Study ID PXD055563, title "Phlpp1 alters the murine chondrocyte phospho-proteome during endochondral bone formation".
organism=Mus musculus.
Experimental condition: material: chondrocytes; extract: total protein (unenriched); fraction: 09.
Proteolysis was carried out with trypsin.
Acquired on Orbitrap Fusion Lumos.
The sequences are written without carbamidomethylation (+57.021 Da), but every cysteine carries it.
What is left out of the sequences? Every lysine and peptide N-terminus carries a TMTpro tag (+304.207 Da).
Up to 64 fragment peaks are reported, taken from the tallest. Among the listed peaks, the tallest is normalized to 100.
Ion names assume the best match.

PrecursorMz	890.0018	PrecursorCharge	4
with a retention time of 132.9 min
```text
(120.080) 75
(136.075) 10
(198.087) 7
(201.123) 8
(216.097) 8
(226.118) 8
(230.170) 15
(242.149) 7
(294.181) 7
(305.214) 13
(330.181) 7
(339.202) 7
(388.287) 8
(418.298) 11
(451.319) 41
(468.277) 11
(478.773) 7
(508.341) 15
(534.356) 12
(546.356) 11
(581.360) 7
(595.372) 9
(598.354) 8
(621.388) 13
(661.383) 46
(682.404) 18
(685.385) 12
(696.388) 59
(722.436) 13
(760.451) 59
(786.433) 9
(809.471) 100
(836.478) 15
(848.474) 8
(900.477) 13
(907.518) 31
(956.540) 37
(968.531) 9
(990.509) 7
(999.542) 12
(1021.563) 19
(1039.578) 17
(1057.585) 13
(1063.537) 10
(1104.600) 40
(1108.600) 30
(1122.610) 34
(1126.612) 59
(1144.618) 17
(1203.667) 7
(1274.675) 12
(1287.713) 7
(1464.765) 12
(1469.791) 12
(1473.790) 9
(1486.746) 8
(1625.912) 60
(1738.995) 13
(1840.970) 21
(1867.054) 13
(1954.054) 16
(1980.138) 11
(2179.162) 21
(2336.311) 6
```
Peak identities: -
Interpretation: unidentified